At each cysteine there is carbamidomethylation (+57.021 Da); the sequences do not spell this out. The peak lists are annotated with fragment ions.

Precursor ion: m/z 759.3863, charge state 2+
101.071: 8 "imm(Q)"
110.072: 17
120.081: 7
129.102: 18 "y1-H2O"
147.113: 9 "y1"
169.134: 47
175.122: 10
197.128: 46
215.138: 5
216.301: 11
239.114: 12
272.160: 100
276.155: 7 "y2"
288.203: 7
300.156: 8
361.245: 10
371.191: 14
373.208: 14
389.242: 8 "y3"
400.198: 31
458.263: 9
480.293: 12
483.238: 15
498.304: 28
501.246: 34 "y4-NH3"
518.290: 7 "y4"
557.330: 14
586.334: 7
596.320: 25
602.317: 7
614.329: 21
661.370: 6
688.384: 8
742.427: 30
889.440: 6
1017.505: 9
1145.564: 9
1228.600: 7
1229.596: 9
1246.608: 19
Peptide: TVWQREAEELEK
Conf.: strong, 90%
PTMs: none
Calculated mass: 1516.7522 Da
Intensity explained: 14%
Bonds covered: 4 of 11
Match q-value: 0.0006
Protein match: Uncharacterized protein C7orf57 (C7orf57, Q8NEG2)
Species: Homo sapiens
Neutral mass: 1516.758 Da
Order not fixed by the main ion series: T1-E8

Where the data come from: Organism of origin: Homo sapiens. The sample was digested using trypsin. Instrument: Q Exactive HF (fragmentation by HCD).